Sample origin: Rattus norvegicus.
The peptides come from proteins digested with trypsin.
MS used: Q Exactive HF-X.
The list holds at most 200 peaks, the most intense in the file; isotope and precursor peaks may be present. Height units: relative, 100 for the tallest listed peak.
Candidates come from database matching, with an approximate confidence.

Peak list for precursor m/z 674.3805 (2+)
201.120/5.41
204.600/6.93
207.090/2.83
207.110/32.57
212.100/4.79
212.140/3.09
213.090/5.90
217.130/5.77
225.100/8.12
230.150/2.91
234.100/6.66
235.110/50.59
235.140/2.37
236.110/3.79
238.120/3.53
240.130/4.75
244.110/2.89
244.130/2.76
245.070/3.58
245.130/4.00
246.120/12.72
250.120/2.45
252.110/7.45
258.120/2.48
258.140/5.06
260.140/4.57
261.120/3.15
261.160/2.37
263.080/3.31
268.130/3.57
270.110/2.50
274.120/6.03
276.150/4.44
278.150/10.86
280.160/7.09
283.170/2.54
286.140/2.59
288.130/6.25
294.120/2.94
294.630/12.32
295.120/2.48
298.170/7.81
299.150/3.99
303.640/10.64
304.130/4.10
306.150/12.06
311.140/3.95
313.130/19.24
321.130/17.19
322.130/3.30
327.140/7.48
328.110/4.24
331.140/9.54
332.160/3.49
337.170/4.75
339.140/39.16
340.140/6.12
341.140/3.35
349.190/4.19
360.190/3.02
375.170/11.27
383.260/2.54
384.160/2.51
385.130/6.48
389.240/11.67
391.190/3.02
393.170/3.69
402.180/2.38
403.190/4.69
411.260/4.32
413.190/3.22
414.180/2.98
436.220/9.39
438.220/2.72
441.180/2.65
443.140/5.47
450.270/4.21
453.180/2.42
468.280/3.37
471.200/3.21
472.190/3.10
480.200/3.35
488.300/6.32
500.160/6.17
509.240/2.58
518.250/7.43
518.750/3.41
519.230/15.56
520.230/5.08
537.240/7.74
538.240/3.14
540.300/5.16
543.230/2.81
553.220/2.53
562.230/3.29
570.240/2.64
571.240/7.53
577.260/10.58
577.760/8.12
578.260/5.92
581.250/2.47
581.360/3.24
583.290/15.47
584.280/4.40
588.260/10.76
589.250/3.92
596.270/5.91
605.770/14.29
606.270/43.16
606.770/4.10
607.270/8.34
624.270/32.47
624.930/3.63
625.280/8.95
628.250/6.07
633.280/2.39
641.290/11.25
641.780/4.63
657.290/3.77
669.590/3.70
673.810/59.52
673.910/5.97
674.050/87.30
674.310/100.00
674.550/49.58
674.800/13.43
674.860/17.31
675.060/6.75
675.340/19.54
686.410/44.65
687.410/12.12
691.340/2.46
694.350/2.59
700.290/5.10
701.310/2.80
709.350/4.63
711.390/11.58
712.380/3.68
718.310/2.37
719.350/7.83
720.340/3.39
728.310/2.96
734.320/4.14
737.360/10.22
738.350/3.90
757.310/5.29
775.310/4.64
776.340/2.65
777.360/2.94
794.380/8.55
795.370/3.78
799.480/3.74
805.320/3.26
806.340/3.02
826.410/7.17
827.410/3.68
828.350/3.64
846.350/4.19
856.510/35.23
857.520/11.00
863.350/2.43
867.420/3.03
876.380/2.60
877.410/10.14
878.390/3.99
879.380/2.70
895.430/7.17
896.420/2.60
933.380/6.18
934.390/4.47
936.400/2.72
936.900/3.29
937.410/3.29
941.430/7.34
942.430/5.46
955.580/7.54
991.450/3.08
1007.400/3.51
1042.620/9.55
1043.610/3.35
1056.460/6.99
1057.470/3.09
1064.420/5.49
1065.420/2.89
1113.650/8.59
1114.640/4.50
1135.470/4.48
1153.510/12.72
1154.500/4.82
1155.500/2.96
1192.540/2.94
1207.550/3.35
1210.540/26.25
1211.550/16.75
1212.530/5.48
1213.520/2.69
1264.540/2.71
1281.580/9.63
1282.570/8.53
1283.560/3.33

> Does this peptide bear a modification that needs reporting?
Negative.

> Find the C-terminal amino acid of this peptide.
Residue: lysine (K).

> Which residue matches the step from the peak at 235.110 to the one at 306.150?
The separation is 71.040, consistent with alanine (A) at residue mass 71.037.

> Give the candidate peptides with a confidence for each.
1. YAASVGLPTVLEK	high

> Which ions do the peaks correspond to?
[(276.150, "y2"), (389.240, "y3"), (488.300, "y4"), (686.410, "y6"), (799.480, "y7"), (856.510, "y8"), (955.580, "y9"), (1042.620, "y10"), (1113.650, "y11"), (235.110, "b2"), (306.150, "b3"), (393.170, "b4"), (258.140, "y2-H2O"), (288.130, "b3-H2O"), (375.170, "b4-H2O"), (207.110, "a2"), (278.150, "a3"), (244.130, "int(SVG)"), (411.260, "int(LPTV)"), (540.300, "int(PTVLE)"), (687.410, "y6 M+1"), (857.520, "y8 M+1")]

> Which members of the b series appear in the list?
b2, b3 and b4.

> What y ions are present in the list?
y2, y3, y4, y6, y7, y8, y9, y10 and y11.

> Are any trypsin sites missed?
Missed cleavages: none.

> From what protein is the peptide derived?
Peroxisomal bifunctional enzyme (Ehhadh, P07896), residues 665 to 677.